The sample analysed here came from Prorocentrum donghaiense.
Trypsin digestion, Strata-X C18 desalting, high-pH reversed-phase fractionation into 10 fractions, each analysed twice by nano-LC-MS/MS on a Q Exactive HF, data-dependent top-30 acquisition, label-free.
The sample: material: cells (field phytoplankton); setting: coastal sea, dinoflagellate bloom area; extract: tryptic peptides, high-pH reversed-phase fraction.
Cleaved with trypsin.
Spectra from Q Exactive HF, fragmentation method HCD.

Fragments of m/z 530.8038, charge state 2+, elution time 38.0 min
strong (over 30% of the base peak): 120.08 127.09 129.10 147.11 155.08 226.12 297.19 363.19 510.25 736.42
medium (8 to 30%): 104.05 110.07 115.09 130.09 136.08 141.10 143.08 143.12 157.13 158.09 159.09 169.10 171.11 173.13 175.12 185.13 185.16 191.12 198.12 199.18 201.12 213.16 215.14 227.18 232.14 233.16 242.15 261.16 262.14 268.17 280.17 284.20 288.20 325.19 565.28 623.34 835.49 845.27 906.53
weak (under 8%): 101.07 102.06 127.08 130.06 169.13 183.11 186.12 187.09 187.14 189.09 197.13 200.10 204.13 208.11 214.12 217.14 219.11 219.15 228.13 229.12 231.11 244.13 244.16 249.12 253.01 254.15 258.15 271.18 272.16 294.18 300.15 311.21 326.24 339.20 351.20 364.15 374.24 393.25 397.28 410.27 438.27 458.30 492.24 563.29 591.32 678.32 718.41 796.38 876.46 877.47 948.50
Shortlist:
* GPAVLLFTDK	0.99
Modifications: none | Molecular formula: C50H81N11O14 | Theoretical neutral mass: 1059.5964 Da | Precursor mass error: -3.2 ppm | Matched intensity: 68% | From protein: DnaJ homolog subfamily C member 16 (PCOR1329_LOCUS81805, A0ABN9Y230)
Peak labels:
ion	m/z
immonium F	120.08
a2	127.09
y1-H2O	129.10
y1-NH3	130.09
internal-PA-CO	141.10
internal-AV-CO	143.12
y1	147.11
b2	155.08
internal-PA	169.10
internal-AV	171.11
internal-VL-CO	185.16
a3	198.12
internal-LL-CO	199.18
b3-H2O	208.11
internal-VL	213.16
b3	226.12
internal-LL	227.18
internal-FT-H2O	231.11
internal-LF-CO	233.16
y2-H2O	244.13
internal-FT	249.12
internal-LF	261.16
y2	262.14
internal-PAV	268.17
internal-AVL	284.20
a4	297.19
b4	325.19
internal-VLL	326.24
y3	363.19
internal-FTD	364.15
internal-LLF	374.24
internal-AVLL	397.28
a5	410.27
b5	438.27
y4-H2O	492.24
y4	510.25
y5	623.34
y6-H2O	718.41
y6	736.42
y7	835.49
y8	906.53